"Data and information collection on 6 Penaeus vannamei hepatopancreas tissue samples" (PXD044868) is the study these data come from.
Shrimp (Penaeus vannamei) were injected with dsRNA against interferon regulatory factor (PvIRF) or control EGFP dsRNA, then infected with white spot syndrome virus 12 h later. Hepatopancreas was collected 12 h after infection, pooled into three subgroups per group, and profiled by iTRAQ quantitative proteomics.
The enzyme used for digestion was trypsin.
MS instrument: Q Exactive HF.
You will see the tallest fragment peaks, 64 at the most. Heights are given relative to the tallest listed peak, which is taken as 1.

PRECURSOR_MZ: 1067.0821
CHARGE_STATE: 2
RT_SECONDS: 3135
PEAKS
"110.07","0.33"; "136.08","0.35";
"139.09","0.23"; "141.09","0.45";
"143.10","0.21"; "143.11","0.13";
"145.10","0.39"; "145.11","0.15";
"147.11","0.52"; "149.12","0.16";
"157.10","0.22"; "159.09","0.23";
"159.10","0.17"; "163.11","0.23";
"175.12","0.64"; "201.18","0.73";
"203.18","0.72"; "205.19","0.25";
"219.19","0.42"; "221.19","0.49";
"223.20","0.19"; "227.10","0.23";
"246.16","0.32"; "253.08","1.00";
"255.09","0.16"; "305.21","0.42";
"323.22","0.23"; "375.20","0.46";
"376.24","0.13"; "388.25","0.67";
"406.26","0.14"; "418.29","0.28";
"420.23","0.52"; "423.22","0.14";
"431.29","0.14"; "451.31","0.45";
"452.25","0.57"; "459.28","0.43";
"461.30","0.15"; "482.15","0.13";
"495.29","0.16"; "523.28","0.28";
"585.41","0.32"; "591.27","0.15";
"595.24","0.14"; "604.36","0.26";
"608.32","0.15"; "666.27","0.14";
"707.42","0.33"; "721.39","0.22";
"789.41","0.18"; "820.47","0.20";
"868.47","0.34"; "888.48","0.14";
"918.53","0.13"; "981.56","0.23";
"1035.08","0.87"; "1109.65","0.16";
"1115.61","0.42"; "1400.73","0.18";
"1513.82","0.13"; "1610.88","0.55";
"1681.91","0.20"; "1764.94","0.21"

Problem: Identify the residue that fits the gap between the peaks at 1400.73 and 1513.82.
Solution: Gap: 113.09 | Match: leucine or isoleucine (L/I) | Residue mass: 113.08

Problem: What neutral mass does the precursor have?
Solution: First m/z − 1.00728, then × 2: 2132.150 Da.

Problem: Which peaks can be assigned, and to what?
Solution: 175.12 = y_1 +R, 246.16 = y_2 +A, 375.20 = y_3 +E, 591.27 = y_5 +TD, 789.41 = y_7 +VV, 888.48 = y_8 +V, 1115.61 = y_10 +NL, 1400.73 = y_13 +GLD, 1513.82 = y_14 +L, 1610.88 = y_15 +P, 1681.91 = y_16 +A, 452.25 = b_1 +(+304.21)-M(+15.99), 523.28 = b_2 +A, 459.28 = b_2-CH4SO, 495.29 = a_2, 1035.08 = p-CH4SO²⁺

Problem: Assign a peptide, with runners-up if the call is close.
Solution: (+304.21)-M(+15.99)APLGLDNLVVVTDEAR (99%)